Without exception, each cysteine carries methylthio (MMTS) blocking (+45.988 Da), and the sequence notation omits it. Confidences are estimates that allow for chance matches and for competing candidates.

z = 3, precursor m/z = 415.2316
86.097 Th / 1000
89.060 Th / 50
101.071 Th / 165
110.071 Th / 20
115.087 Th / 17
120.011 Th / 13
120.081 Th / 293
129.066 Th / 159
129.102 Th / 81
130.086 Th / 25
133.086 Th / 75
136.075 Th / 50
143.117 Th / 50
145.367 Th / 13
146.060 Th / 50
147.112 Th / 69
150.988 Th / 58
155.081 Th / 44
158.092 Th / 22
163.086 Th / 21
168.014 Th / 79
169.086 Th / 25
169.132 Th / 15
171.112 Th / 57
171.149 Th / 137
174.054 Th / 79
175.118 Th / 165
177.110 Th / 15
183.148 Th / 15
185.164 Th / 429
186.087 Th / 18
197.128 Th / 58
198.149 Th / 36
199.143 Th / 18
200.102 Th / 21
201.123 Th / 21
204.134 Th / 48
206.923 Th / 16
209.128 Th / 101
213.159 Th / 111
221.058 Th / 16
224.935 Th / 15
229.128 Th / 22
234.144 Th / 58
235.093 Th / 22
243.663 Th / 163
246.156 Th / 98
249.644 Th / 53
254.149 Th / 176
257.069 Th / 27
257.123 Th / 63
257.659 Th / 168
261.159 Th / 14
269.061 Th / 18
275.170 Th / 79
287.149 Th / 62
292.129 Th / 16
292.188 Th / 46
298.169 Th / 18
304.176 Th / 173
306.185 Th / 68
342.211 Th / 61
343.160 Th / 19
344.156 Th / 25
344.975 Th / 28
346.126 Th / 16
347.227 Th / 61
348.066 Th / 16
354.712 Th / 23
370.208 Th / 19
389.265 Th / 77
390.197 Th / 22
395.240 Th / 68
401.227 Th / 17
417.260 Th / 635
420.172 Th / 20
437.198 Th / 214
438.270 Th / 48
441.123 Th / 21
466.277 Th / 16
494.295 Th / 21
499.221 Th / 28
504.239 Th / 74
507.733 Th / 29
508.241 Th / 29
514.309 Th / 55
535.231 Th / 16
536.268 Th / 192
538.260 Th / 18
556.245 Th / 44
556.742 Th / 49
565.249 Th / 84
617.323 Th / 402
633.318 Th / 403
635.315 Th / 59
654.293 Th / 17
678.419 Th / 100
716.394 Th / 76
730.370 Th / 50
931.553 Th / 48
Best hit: FRIPPPVCLR
Match confidence: 0.99
PTMs: only the fixed ones
Formula: C57H94N16O11S2
Explained intensity: 45%
Backbone bonds with an ion: 7 of 9
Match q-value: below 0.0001
Protein: Eukaryotic translation initiation factor 2 subunit beta (SUI3, P09064)
Location: 158-167
Organism: Saccharomyces cerevisiae
Neutral mass: 1242.673 Da
Residues the ladder does not order: F1-R2, C8-L9
Matched peaks:
- immonium L/I, 86.10
- immonium F, 120.08
- y1-NH3+, 158.09
- int(PV-CO), 169.13
- y1+, 175.12
- int(PV), 197.13
- b4++, 257.66
- b2-NH3+, 287.15
- b2+, 304.18
- b5++, 306.19
- int(PVC), 346.13
- b6++, 354.71
- a3+, 389.27
- b7-H2O++, 395.24
- b3+, 417.26
- y3-NH3+, 420.17
- y3+, 437.20
- b4+, 514.31
- y4+, 536.27
- y5+, 633.32
- y6+, 730.37

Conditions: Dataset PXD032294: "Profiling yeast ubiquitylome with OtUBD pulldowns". The sample is from Saccharomyces cerevisiae. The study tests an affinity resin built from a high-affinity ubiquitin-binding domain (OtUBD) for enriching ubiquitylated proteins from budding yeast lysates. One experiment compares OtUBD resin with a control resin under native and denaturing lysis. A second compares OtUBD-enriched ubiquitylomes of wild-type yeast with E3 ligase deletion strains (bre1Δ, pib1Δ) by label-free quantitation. Sample details: material: whole cell lysate, affinity pulldown eluate; medium: YPD; time: mid-exponential phase. The enzyme used for digestion was trypsin. The spectra were recorded on Q Exactive.